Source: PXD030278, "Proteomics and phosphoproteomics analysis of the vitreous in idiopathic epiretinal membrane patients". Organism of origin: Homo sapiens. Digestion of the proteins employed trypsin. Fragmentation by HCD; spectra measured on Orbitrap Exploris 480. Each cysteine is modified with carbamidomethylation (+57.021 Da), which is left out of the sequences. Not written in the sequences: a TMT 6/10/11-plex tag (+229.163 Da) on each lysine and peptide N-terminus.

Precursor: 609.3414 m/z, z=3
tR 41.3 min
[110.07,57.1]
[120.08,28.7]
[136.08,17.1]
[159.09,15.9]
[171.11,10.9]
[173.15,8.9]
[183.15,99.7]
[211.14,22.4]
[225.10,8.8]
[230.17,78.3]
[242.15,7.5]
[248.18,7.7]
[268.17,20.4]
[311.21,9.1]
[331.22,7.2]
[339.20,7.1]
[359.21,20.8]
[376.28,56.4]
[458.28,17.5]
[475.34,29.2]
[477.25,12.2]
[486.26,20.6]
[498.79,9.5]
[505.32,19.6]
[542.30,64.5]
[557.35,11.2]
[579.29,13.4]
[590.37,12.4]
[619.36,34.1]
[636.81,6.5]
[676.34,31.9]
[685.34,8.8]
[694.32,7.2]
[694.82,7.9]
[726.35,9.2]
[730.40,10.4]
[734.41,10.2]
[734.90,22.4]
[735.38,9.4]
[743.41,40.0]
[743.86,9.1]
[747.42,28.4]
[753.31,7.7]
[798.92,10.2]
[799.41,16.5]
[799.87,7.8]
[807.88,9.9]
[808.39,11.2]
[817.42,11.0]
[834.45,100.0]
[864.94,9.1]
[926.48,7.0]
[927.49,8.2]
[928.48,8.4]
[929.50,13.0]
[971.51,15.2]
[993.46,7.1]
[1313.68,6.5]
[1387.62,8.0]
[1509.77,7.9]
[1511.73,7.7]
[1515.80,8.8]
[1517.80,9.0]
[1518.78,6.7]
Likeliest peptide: EVVADSVWVDVK with a sodium ion in place of a proton (+21.982 Da); the site is not settled
Estimated probability: 90%
Neutral mass: 1825.002 Da
Ions assigned: immonium W = 159.09, intact tag = 230.17, a1 = 331.22, b1 = 359.21, y1 = 376.28, b2 = 458.28, y2 = 475.34, y6²⁺ = 498.79, y7²⁺ = 542.30, b3 = 557.35, y11²⁺ = 734.41, b5 = 743.41